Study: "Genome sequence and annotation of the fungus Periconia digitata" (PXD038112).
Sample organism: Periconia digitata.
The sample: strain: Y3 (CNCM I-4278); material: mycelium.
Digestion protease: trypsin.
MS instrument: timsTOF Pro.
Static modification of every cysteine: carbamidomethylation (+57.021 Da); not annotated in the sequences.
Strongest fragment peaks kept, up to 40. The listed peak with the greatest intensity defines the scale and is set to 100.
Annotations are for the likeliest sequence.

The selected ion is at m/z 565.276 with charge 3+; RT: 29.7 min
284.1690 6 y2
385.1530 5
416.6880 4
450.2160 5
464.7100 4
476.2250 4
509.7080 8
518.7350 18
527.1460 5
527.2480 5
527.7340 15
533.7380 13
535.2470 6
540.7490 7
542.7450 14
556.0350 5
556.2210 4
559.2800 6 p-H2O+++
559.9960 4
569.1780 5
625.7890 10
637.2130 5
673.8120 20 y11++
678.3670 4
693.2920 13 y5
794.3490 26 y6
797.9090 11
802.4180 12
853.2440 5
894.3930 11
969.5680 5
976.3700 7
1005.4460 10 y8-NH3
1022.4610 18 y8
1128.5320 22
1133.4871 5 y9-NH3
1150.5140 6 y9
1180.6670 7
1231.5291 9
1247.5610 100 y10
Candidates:
1. TFVVPQEVTDMYHK: firm, 99%
Formula: C77H116N18O23S
Backbone bonds with an ion: 7 of 13
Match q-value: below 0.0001
Species: Periconia digitata
Measured neutral mass: 1692.806 Da
Residues the ladder does not order: T1-V3, E7-V8, D10-Y12, H13-K14